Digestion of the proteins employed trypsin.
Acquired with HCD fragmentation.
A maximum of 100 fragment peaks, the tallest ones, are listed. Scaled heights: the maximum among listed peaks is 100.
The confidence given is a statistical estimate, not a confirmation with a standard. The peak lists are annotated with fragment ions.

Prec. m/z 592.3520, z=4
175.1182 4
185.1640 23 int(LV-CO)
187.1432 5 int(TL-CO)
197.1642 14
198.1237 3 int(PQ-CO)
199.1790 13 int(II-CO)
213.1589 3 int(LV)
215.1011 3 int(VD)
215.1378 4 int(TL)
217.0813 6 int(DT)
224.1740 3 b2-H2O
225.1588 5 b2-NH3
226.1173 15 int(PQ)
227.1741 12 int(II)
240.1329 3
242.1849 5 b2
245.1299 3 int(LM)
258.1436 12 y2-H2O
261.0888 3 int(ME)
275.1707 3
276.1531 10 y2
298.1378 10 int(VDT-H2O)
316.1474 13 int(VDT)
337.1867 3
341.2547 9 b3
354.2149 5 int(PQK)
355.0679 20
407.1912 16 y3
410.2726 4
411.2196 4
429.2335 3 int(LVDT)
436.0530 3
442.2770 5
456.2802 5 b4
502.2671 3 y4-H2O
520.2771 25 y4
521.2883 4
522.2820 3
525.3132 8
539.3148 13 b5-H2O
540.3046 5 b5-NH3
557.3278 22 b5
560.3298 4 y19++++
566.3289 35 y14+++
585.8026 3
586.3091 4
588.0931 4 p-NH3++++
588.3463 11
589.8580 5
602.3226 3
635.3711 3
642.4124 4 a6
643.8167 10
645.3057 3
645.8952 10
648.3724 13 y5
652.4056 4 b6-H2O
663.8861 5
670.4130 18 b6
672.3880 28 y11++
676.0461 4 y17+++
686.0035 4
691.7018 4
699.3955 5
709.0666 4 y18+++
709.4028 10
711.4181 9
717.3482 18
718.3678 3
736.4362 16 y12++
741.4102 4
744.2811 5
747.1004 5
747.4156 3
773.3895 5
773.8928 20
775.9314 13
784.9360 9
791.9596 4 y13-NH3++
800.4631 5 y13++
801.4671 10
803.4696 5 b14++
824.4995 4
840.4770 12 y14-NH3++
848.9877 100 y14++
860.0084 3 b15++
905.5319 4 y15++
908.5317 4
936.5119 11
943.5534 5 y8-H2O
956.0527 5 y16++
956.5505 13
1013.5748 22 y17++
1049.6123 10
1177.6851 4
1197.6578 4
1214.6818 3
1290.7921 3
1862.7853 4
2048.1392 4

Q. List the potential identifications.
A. KLVDTLPQKPRESIIKLMEK
Reliability: secure